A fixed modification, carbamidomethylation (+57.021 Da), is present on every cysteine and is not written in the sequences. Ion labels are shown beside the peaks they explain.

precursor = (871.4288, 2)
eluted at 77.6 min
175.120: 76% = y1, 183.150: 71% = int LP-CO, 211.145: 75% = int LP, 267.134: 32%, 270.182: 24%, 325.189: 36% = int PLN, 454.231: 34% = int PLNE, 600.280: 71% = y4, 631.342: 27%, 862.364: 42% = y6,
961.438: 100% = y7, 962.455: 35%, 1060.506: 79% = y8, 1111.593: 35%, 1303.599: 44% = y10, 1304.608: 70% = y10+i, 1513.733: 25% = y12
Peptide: DLPLNEVVFDFYDR
Estimated probability: 99%
Competing matches: none found
Molecular formula: C81H116N18O25
Error: +4.1 ppm
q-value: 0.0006
Termini: one end was not made by the enzyme

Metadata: Sample from Brucella abortus. Conditions of this sample: strain: 104-M; material: cells. Digested with trypsin. Instrument used: Q Exactive.